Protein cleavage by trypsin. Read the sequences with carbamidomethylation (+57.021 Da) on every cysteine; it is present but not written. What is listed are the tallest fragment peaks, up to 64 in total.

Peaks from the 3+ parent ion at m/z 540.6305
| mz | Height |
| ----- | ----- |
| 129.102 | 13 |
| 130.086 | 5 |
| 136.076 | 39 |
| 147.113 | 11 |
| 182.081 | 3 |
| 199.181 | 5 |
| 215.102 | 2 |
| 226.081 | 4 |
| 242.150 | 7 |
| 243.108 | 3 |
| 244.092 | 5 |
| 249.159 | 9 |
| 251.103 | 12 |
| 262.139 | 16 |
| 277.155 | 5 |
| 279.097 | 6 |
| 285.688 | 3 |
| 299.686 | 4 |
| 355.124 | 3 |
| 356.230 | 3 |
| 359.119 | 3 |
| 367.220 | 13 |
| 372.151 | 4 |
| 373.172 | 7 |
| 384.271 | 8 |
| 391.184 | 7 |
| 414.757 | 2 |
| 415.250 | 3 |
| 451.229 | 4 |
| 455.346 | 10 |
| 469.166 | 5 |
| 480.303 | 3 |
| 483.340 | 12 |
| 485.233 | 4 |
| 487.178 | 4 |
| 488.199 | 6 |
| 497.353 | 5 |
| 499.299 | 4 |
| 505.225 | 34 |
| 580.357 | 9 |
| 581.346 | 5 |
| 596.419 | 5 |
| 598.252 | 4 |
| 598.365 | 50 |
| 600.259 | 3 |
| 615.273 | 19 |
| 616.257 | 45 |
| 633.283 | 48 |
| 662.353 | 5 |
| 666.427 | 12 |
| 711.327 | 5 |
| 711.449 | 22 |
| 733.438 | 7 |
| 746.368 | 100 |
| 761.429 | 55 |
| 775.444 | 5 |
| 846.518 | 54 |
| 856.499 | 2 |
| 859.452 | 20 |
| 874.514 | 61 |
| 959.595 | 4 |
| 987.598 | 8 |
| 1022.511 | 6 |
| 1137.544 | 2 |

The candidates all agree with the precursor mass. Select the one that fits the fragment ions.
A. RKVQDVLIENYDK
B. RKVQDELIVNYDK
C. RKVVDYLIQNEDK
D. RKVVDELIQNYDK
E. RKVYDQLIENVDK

C, RKVVDYLIQNEDK.

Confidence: near certain
Peak identities: 147.113 y1 +K | 262.139 y2 +D | 391.184 y3 +E | 505.225 y4 +N | 633.283 y5 +Q | 746.368 y6 +I | 859.452 y7 +L | 1022.511 y8 +Y | 1137.544 y9 +D | 384.271 b3 +RKV | 483.340 b4 +V | 598.365 b5 +D | 299.686 b5^2 | 761.429 b6 +Y | 874.514 b7 +L | 987.598 b8 +I | 129.102 y1-H2O | 130.086 y1-NH3 | 373.172 y3-H2O | 488.199 y4-NH3 | 615.273 y5-H2O | 616.257 y5-NH3 | 580.357 b5-H2O | 581.346 b5-NH3 | 856.499 b7-H2O | 455.346 a4 | 733.438 a6 | 846.518 a7 | 215.102 int(VD) | 226.081 int(NE-H2O) | 242.150 int(IQ) | 243.108 int(QN) | 244.092 int(NE) | 249.159 int(YL-CO) | 251.103 int(DY-CO) | 277.155 int(YL) | 279.097 int(DY) | 359.119 int(NED) | 372.151 int(QNE) | 485.233 int(IQNE) | 487.178 int(QNED) | 136.076 imm(Y)